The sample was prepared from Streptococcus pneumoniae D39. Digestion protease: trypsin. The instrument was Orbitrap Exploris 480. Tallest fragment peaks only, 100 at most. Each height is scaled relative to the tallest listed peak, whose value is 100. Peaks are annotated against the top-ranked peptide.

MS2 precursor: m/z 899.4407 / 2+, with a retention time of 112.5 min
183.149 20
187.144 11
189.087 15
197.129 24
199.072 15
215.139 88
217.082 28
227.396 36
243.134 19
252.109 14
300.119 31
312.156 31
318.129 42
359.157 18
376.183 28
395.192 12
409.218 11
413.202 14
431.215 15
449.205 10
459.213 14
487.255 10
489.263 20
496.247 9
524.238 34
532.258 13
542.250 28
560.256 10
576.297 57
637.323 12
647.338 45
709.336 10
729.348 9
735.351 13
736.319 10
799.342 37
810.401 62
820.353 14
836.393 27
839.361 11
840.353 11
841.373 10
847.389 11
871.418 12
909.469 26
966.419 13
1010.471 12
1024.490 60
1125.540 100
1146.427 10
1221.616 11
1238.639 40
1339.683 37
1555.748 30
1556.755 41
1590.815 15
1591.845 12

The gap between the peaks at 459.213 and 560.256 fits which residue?
Between the peaks lies a gap of 101.043, matching threonine (T), for which the residue mass is 101.048.

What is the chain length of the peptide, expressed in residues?
Length: 16 residues.

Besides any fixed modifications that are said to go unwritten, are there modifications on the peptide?
The answer is no.

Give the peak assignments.
m/z 376.183: y3 +NDK
m/z 489.263: y4 +L
m/z 576.297: y5 +S
m/z 647.338: y6 +A
m/z 810.401: y7 +Y
m/z 909.469: y8 +V
m/z 1024.490: y9 +D
m/z 1125.540: y10 +T
m/z 1238.639: y11 +L
m/z 1339.683: y12 +T
m/z 1555.748: y14 +SE
m/z 243.134: b2 +EI
m/z 459.213: b4 +SE
m/z 560.256: b5 +T
m/z 359.157: y3-NH3
m/z 1221.616: y11-NH3
m/z 312.156: b3-H2O
m/z 542.250: b5-H2O
m/z 871.418: b8-H2O
m/z 215.139: a2
m/z 431.215: a4
m/z 532.258: a5
m/z 189.087: internal-SE-CO
m/z 199.072: internal-SE-H2O
m/z 217.082: internal-SE
m/z 300.119: internal-SET-H2O
m/z 318.129: internal-SET
m/z 449.205: internal-DVYA
m/z 1556.755: y14 isotope

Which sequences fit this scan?
EISETLTDVYASLNDK - almost certain, 99%

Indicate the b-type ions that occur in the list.
b2, b4 and b5.

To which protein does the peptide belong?
UPF0297 protein SPD_0180 (SPD_0180, Q04MP9), residues 19 to 34.

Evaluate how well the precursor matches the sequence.
Against the calculated m/z of 899.4413, the error is -0.6 ppm.